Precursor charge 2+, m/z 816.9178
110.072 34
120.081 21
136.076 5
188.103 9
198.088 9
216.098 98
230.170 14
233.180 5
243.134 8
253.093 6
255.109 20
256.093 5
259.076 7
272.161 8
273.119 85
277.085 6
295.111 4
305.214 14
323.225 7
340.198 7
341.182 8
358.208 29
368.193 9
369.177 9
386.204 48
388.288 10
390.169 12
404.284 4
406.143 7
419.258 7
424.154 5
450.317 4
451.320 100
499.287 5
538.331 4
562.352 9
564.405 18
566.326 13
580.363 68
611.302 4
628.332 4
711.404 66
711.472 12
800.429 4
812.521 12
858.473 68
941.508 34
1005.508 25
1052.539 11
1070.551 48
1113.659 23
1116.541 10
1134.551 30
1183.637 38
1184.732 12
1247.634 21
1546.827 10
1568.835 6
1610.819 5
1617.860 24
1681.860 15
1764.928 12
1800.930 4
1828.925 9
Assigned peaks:
451.320  y(1) +K[+304.2071]
580.363  y(2) +E
711.404  y(3) +M
858.473  y(4) +F
1005.508  y(5) +M[+15.9949]
1134.551  y(6) +E
1247.634  y(7) +I
216.098  b(2) +NT
273.119  b(3) +G
386.204  b(4) +I
499.287  b(5) +I
628.332  b(6) +E
562.352  y(2)-H2O
941.508  y(5)-CH4SO
1070.551  y(6)-CH4SO
1116.541  y(6)-H2O
1183.637  y(7)-CH4SO
198.088  b(2)-H2O
255.109  b(3)-H2O
256.093  b(3)-NH3
368.193  b(4)-H2O
369.177  b(4)-NH3
611.302  b(6)-NH3
188.103  a(2)
358.208  a(4)
243.134  IE internal
259.076  EM[+15.9949]-H2O internal
272.161  TGI internal
277.085  EM[+15.9949] internal
295.111  M[+15.9949]F internal
390.169  IEM[+15.9949] internal
406.143  EM[+15.9949]F-H2O internal
424.154  EM[+15.9949]F internal
120.081  F immonium
305.214  tag ion
Candidate sequences: {"NTGIIEM[+15.9949]FMEK[+304.2071]": 0.99}
Formula: C65[13C]7H118N14[15N]2O22S2; Calculated mass: 1631.8224 Da; Mass error: -0.8 ppm; Intensity explained: 76%; Bond coverage: 9 of 10; Taxon: Homo sapiens; Observed mass: 1631.821 Da

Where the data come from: Taxon: Homo sapiens. Enzyme: trypsin. Instrument used: Q Exactive HF-X. Fragment peaks have been charge-reduced to 1+ wherever their charge could be determined.